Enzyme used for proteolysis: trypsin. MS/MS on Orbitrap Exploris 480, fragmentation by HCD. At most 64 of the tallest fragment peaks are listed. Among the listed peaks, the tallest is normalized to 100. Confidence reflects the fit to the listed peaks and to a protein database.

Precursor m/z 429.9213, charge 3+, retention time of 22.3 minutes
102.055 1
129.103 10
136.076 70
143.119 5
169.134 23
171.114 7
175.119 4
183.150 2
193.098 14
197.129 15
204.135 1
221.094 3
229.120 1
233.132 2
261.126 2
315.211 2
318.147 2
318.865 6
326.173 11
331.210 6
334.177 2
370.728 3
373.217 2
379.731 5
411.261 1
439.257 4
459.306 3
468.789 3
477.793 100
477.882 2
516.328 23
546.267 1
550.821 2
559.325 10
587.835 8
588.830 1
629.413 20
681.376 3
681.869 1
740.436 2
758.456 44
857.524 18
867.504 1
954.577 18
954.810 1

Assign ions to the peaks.
y1 (175.119); y3 (331.210); y4 (459.306); y5 (516.328); y6 (629.413); y6²⁺ (315.211); y7 (758.456); y7²⁺ (379.731); y8 (857.524); y9 (954.577); y9²⁺ (477.793); y9³⁺ (318.865); y10²⁺ (559.325); y10³⁺ (373.217); y11²⁺ (587.835); b2 (171.114); b3 (334.177); y7-H2O²⁺ (370.728); y9-H2O²⁺ (468.789); a2 (143.119); int. PV-CO (169.134); int. GY-CO (193.098); int. PV (197.129); int. GY (221.094); int. VE (229.120); int. YP (261.126); int. GYP (318.147); int. PVE (326.173); int. PVEL (439.257); immonium E (102.055); immonium Y (136.076)

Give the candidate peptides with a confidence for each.
LGYPVELGKGVR
Confidence: 0.99
Alternative assignments: none close